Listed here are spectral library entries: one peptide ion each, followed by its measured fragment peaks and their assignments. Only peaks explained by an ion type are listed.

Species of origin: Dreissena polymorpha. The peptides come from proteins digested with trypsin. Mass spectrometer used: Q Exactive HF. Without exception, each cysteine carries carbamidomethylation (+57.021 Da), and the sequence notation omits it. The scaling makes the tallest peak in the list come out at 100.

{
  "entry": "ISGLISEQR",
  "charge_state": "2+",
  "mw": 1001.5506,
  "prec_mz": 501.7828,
  "peaks": [[84.045,7,"imm E-H2O"],[86.097,100,"imm L/I"],[101.071,6,"imm Q"],[102.055,5,"imm E"],[158.092,2,"y1-NH3"],[173.128,10,"a2"],[175.119,24,"y1"],[201.123,6,"b2"],[240.134,6,"b3-H2O"],[258.144,7,"b3"],[286.153,2,"y2-NH3"],[303.175,5,"y2"],[519.249,7,"y4"],[632.337,8,"y5"],[802.438,7,"y7"],[889.473,9,"y8"]]
}
Est. probability: 99%

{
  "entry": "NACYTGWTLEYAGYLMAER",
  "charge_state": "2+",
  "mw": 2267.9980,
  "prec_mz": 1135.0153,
  "peaks": [[158.093,10,"a2"],[159.091,8,"imm W"],[175.119,35,"y1"],[186.087,13,"b2"],[197.128,3,"int. TL-H2O"],[215.138,7,"int. TL"],[232.075,4,"int. AC"],[265.119,4,"int. YT"],[296.105,15,"int. CY-CO"],[304.162,8,"y2"],[324.099,9,"int. CY"],[329.090,9,"b3-NH3"],[346.117,55,"b3"],[375.199,18,"y3"],[407.139,12,"int. CYT-H2O"],[425.148,11,"int. CYT"],[506.237,13,"y4"],[602.297,3,"y5-NH3"],[619.326,17,"y5"],[650.227,4,"b6-NH3"],[782.386,5,"y6"],[836.302,3,"b7-NH3"],[839.406,44,"y7"],[853.330,4,"b7"],[910.443,39,"y8"],[1073.509,55,"y9"],[1202.551,56,"y10"],[1315.635,54,"y11"],[1416.677,100,"y12"],[1602.759,29,"y13"],[1641.782,4,"y14-H2O"],[1642.792,4,"y14-H2O isotope"],[1659.782,64,"y14"],[1742.813,3,"y15-H2O"],[1760.836,44,"y15"],[1923.901,17,"y16"]]
}
Est. probability: 90%

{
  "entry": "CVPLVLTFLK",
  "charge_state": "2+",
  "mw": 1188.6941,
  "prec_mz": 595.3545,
  "peaks": [[84.081,12,"imm K-NH3"],[86.097,48,"imm L/I"],[120.081,28,"imm F"],[129.102,22,"y1-H2O"],[130.087,6,"y1-NH3"],[133.043,12,"a1"],[147.113,7,"y1"],[183.149,24,"int. PL-CO"],[211.144,20,"int. PL"],[232.111,100,"a2"],[260.106,10,"b2"],[260.195,4,"y2"],[310.212,14,"int. VPL"],[344.198,3,"int. LTF-H2O"],[362.206,3,"int. LTF"],[407.266,7,"y3"],[423.297,3,"int. PLVL"],[506.337,3,"y9-H2O++"],[508.312,8,"y4"],[524.343,5,"int. PLVLT"],[621.396,10,"y5"],[720.459,12,"y6"],[833.546,3,"y7"],[930.605,19,"y8"]]
}
Est. probability: 99%

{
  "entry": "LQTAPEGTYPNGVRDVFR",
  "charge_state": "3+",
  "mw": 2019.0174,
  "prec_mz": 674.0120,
  "peaks": [[141.102,13,"int. AP-CO"],[169.097,12,"int. AP"],[175.119,50,"y1"],[199.107,17,"int. PE-CO"],[212.103,15,"int. PN"],[225.124,20,"b2-NH3"],[227.103,11,"int. PE"],[230.114,5,"int. QT"],[242.150,45,"b2"],[284.125,9,"int. PEG"],[325.187,25,"b3-H2O"],[343.198,11,"b3"],[414.234,12,"b4"],[421.256,29,"y3"],[611.819,10,"y10++"],[690.856,38,"y12++"],[755.377,12,"y13++"],[794.891,6,"y14-H2O++"],[803.903,100,"y14++"],[839.424,26,"y15++"],[889.947,52,"y16++"],[945.458,5,"y17-NH3++"],[1042.542,25,"y9-NH3"]]
}
Est. probability: 99%

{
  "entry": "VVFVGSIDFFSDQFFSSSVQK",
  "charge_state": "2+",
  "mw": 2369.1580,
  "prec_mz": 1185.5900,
  "peaks": [[171.149,35,"a2"],[199.145,84,"b2"],[219.149,40,"int. VF-CO"],[228.136,12,"int. VQ"],[247.145,13,"int. VF"],[258.142,12,"y2-NH3"],[304.164,17,"int. FVG"],[346.213,100,"b3"],[391.201,14,"int. FVGS"],[461.272,16,"y4"],[548.304,16,"y5"],[571.329,17,"b6-H2O"],[635.336,49,"y6"],[782.403,42,"y7"],[929.470,15,"y8"],[1057.531,18,"y9"],[1172.573,30,"y10"],[1259.595,62,"y11"],[1406.651,45,"y12"],[1668.754,36,"y14"],[1925.905,21,"y17"]]
}
Est. probability: 99%